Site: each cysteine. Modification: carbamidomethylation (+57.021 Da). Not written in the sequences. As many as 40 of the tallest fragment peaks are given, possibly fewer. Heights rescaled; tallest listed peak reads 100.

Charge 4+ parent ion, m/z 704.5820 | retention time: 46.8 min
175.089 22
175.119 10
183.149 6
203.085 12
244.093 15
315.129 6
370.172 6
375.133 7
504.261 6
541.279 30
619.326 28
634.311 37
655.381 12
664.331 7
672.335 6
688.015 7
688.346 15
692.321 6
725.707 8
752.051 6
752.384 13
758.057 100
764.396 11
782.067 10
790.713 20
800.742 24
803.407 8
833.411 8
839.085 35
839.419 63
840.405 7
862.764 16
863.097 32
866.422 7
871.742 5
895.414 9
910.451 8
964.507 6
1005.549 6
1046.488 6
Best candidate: MADGAPLAGVRGGLS(+79.97)DGEGPPGGRGEAQR (fairly confident, 90%)
PTMs: phosphorylation on S15
Monoisotopic mass: 2814.2869 Da
Explained intensity: 28%
Protein: Synaptic vesicle glycoprotein 2A (Sv2a, Q9JIS5)
Protein positions: 113-141
Observed mass: 2814.299 Da
What each peak is: 175.089: a2 | 175.119: y1 | 203.085: b2 | 244.093: internal ADG | 315.129: internal ADGA | 375.133: b4 | 541.279: y11^2+ | 634.311: y13^2+ | 790.713: y24^3+ | 871.742: y27^3+ | 895.414: y28^3+ | 910.451: y9-17

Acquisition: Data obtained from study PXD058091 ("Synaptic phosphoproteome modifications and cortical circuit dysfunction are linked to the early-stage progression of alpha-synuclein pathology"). Organism: Mus musculus. Sample details: strain: C57; material: sensorimotor cortex homogenate; treatment: monomeric alpha-synuclein (control); time: 3 months post-injection; extract: phosphopeptide enrichment (PolyMAC). Digest: trypsin. Mass spectrometer Orbitrap Fusion Lumos, fragmentation HCD.